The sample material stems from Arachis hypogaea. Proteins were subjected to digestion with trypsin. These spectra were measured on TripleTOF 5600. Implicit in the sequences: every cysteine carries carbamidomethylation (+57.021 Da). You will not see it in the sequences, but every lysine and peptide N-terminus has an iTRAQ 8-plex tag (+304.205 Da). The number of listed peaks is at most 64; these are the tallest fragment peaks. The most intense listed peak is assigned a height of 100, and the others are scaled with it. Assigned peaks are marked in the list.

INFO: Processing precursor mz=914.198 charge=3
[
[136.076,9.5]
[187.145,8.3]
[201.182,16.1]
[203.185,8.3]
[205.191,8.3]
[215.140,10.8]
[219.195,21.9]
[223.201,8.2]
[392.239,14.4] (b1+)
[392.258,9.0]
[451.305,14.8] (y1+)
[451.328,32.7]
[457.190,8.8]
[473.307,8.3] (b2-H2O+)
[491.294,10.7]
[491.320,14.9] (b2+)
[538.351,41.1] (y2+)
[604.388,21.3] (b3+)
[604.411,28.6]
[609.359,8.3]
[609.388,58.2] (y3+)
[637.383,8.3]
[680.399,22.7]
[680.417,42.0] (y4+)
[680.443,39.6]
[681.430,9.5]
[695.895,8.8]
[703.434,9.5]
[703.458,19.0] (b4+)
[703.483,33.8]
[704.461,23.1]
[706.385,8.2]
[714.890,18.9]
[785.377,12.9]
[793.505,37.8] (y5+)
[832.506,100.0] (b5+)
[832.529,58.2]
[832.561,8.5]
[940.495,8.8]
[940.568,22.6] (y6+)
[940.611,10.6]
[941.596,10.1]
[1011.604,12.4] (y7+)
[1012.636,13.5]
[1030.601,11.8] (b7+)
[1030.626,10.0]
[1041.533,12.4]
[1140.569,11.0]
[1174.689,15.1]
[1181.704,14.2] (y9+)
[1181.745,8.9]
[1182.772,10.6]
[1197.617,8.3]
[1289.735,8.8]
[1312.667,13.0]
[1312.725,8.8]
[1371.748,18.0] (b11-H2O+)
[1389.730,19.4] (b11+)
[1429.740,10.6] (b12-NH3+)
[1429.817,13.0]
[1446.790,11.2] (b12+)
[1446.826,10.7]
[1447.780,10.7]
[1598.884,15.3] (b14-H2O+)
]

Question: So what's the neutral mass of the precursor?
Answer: 2739.572 Da; that is (m/z − 1.00728) times 3.

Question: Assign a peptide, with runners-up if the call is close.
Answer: SVLVEPTSGNTGIGLAFIAASK
Estimated confidence: confident